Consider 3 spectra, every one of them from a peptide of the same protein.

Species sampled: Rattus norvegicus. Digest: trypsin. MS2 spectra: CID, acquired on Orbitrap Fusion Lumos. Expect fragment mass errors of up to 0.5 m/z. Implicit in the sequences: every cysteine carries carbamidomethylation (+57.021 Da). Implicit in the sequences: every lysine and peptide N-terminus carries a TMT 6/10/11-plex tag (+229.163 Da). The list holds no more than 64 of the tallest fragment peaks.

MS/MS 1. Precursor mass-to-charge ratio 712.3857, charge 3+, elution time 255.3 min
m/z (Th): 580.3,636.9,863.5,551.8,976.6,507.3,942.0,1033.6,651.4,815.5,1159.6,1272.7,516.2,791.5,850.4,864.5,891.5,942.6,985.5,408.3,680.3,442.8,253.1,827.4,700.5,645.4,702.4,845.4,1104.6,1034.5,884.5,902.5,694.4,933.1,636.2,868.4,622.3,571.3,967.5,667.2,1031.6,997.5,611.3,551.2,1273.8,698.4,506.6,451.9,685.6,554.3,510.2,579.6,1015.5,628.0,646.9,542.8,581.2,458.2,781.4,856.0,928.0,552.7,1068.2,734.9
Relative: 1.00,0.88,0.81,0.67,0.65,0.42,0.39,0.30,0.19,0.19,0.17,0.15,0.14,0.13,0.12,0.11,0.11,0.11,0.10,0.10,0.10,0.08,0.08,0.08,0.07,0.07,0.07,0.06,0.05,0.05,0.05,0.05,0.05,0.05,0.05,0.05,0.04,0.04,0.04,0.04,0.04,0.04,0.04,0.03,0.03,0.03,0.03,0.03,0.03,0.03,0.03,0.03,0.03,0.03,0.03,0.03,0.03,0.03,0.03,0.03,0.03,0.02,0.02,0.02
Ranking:
#1 LIDMLSEAGLPVIEATSF (99%)
Fragment assignments:
253.1: y2
408.3: b5++ or y4-NH3
516.2: b7++
551.8: b8++
554.3: y5
580.3: b9++
636.9: b10++
702.4: b4
734.9: b12++
791.5: b13++
815.5: b5
845.4: y8-H2O
856.0: b14++
863.5: y8
864.5: y8 isotope
884.5: b6-H2O
891.5: b15++
902.5: b6
933.1: b16-H2O++
942.0: b16++
976.6: y9
985.5: b17++
1015.5: y10-H2O
1031.6: b7
1033.6: y10
1034.5: y10 isotope
1104.6: y11
1159.6: b9
1272.7: b10
1273.8: b10 isotope

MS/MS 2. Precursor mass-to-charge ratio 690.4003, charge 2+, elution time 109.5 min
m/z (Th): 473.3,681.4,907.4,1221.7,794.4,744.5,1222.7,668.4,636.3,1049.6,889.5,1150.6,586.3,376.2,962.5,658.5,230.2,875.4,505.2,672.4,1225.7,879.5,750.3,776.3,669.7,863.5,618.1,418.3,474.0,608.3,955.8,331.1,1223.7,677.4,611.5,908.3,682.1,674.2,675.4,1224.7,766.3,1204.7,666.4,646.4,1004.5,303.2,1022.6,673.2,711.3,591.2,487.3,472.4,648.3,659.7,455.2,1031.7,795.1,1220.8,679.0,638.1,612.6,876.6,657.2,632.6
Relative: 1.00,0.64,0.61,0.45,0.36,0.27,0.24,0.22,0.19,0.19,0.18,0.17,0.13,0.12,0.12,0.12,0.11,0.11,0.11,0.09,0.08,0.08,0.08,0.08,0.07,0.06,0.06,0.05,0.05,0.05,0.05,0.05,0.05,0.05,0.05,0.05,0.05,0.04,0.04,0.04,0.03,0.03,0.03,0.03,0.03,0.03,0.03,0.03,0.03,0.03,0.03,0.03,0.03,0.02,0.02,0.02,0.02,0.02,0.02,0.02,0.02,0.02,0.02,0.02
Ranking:
#1 TSSMGTLPK (99%)
Fragment assignments:
303.2: a1
331.1: b1
376.2: y1
418.3: b2
455.2: y2-H2O
473.3: y2
487.3: b3-H2O
505.2: b3
586.3: y3
608.3: a4
636.3: b4
681.4: precursor-H2O++
744.5: y5
766.3: a6
776.3: b6-H2O
794.4: b6
875.4: y6
876.6: y6 isotope
879.5: a7
889.5: b7-H2O
907.4: b7
908.3: b7 isotope
962.5: y7
1004.5: b8
1049.6: y8

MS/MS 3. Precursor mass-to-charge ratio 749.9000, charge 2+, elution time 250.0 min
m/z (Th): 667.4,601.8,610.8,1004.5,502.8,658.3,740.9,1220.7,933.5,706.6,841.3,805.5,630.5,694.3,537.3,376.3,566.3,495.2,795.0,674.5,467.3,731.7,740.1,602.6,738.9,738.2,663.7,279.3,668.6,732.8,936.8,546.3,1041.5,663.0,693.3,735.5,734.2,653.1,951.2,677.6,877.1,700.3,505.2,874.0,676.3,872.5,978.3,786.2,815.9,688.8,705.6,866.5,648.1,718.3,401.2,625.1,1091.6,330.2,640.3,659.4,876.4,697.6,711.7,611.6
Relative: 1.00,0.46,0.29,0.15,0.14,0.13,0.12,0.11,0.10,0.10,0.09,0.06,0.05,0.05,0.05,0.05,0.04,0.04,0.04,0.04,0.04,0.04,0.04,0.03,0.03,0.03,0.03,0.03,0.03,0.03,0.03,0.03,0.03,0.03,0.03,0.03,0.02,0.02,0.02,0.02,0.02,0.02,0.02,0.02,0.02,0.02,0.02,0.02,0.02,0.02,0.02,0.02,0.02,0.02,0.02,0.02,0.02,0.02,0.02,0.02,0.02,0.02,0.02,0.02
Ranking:
#1 EVSIFGAASELF (99%)
Fragment assignments:
279.3: y2
495.2: y4
566.3: y5
630.5: a4
640.3: b4-H2O
658.3: b4
659.4: b4 isotope
676.3: y7-H2O
694.3: y7
740.9: precursor-H2O++
805.5: b5
841.3: y8
933.5: b7
1004.5: b8
1041.5: y10
1091.6: b9
1220.7: b10

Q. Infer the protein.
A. Hydroxymethylglutaryl-CoA lyase, mitochondrial (Hmgcl, P97519).

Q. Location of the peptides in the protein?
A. TSSMGTLPK (23-31), LIDMLSEAGLPVIEATSF (59-76), EVSIFGAASELF (123-134).

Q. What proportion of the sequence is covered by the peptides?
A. 39 of 325 amino acid residues (12%).